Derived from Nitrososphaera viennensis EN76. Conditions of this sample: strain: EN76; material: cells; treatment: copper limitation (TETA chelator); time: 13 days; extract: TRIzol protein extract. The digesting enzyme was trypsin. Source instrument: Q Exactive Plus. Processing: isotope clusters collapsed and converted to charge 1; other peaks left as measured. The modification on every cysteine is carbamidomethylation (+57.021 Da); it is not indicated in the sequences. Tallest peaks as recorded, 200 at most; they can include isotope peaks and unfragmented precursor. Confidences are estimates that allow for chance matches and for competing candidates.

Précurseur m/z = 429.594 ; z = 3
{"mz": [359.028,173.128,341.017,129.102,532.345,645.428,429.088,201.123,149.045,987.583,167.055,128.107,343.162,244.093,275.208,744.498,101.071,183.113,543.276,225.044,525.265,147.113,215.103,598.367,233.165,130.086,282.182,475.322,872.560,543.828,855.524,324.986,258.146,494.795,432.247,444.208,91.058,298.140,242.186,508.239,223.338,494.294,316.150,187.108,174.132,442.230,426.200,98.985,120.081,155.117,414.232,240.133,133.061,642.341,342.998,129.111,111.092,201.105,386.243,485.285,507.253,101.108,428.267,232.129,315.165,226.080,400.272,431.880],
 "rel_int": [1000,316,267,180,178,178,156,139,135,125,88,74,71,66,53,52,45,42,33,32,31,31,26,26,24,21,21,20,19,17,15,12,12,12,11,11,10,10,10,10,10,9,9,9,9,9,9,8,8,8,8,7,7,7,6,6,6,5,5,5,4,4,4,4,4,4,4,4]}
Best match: VTVDQVLGSLKK
Estimated confidence: confident
Intensity explained: 45%
Protein match: Iron-sulfur cluster carrier protein (NVIE_003770, A0A060HCV6)
Protein's organism: Nitrososphaera viennensis
Precursor neutral mass: 1285.760 Da
Residues the ladder does not order: V1-T2, S9-L10
Fragment matches: 101.071 imm Q; 101.108 imm K; 129.102 y1-H2O; 130.086 y1-NH3; 147.113 y1; 173.128 a2; 174.132 a2 iso1; 183.113 b2-H2O; 201.123 b2; 240.133 internal LGS-H2O; 258.146 internal LGS; 275.208 y2; 282.182 b3-H2O; 298.140 internal TVD-H2O; 316.150 internal TVD; 343.162 internal VDQ; 386.243 internal GSLK; 442.230 internal VDQV; 444.208 internal TVDQ; 475.322 y4; 485.285 y9-H2O²⁺; 494.294 y9²⁺; 494.795 y9²⁺ iso1; 525.265 b5-H2O; 532.345 y5; 543.276 b5; 543.828 y10²⁺; 642.341 b6; 645.428 y6; 744.498 y7; 855.524 y8-NH3; 872.560 y8; 987.583 y9